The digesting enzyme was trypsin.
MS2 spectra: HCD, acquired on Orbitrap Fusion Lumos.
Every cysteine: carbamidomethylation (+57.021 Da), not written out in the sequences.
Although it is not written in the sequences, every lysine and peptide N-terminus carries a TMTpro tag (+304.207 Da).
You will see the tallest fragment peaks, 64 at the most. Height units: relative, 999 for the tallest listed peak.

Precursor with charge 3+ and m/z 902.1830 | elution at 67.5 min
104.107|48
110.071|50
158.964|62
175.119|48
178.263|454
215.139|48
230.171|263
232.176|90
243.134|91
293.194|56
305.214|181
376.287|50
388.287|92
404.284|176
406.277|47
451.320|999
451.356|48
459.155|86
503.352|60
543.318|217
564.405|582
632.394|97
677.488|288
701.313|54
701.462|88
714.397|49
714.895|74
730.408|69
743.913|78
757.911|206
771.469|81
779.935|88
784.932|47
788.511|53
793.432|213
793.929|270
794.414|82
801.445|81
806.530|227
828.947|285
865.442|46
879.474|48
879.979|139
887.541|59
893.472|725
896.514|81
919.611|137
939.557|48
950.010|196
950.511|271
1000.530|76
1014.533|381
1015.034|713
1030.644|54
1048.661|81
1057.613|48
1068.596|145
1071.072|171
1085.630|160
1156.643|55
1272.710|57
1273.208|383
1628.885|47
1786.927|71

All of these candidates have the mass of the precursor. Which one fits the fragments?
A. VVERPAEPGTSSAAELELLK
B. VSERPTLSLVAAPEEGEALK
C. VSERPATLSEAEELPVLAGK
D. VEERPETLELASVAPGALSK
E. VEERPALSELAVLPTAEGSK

A, VVERPAEPGTSSAAELELLK.

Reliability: confident
Explained peaks: 215.139: int EL-CO | 243.134: int EL | 305.214: cleaved tag | 376.287: a1 | 404.284: b1 | 451.320: y1 | 503.352: b2 | 543.318: b7 2+ | 564.405: y2 | 632.394: b3 | 677.488: y3 | 714.397: b11 2+ | 714.895: b11 2+ isotope | 757.911: b12 2+ | 771.469: b4-NH3 | 793.432: b13 2+ | 793.929: b13 2+ isotope | 806.530: y4 | 828.947: b14 2+ | 893.472: b15 2+ | 896.514: parent-NH3 3+ | 919.611: y5 | 939.557: b6-NH3 | 950.010: b16 2+ | 950.511: y16-NH3 2+ | 1014.533: b17 2+ | 1015.034: b17 2+ isotope | 1030.644: y6-H2O | 1048.661: y6 | 1068.596: b7-NH3 | 1071.072: b18 2+ | 1085.630: b7